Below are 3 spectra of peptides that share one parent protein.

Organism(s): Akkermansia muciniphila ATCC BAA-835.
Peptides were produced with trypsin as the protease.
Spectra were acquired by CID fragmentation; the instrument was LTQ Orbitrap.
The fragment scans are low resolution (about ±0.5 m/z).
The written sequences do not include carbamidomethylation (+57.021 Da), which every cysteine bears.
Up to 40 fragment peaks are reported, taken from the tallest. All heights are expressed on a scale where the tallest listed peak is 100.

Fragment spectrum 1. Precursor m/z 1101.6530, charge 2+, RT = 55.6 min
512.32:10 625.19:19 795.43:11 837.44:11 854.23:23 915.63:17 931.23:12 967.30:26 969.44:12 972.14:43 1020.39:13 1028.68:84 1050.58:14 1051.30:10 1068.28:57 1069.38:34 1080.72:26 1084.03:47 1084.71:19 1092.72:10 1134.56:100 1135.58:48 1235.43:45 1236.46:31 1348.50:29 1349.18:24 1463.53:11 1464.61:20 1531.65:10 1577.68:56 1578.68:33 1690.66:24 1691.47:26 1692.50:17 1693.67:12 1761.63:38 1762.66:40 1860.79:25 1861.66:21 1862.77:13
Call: NKVVAINDLTPIETIAHLLK 99%
Matched peaks: 1134.56: y10, 1028.68: b19++, 1068.28: b10, 1577.68: y14, 1135.58: y10 13C, 1235.43: y11, 972.14: b18++, 1762.66: y16 13C, 1761.63: y16, 1069.38: b10 13C, 1578.68: y14 13C, 1236.46: y11 13C, 1348.50: y12, 967.30: b9, 1691.47: y15 13C, 1860.79: y17, 1690.66: y15, 854.23: b8, 1861.66: y17 13C, 625.19: b6, 1020.39: y9-NH3, 931.23: y17++, 795.43: y7, 1463.53: y13, 1092.72: precursor-H2O++, 512.32: b5, 1051.30: b10-NH3

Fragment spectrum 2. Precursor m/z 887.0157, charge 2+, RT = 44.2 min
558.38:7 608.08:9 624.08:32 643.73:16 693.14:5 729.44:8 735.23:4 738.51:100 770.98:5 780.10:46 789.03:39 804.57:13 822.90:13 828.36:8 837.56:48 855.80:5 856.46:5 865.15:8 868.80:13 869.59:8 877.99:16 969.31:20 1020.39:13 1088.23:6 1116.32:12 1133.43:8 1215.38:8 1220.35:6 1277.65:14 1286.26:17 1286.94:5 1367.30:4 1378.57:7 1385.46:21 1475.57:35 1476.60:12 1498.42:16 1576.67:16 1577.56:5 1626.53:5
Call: VPTPTGSLTDFVAVLKK 99%
Matched peaks: 738.51: y14++, 837.56: y16++, 789.03: y15++, 1475.57: y14, 1385.46: b14, 969.31: b10, 1286.26: b13, 1576.67: y15, 877.99: precursor-H2O++, 1498.42: b15, 1277.65: y12, 1020.39: y9, 1476.60: y14 13C, 1116.32: b11, 729.44: y14-H2O++, 1133.43: y10, 1215.38: b12, 828.36: y16-H2O++, 1378.57: y13, 1220.35: y11, 1088.23: a11, 1626.53: b16, 1577.56: y15 13C, 735.23: b8-H2O

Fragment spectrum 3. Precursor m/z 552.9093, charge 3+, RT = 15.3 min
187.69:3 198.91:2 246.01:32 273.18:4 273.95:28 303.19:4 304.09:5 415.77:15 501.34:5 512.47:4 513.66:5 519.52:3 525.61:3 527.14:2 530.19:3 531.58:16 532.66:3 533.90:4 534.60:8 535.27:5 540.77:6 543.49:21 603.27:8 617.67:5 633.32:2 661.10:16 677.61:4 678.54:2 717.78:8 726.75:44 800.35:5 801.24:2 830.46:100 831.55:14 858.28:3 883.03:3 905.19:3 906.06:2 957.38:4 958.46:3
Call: GM[Oxidation]MSTIHSYTNDQR 95%
Matched peaks: 726.75: y12++, 661.10: y11++, 717.78: y12-H2O++, 800.35: y13++, 303.19: y2, 633.32: y5

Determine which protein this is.
Glyceraldehyde-3-phosphate dehydrogenase (Amuc_1417, B2UKW7).

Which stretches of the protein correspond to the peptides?
NKVVAINDLTPIETIAHLLK (26-45), GMMSTIHSYTNDQR (172-185), VPTPTGSLTDFVAVLKK (233-249).

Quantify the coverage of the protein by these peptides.
15% of the sequence (51 out of 341 residues).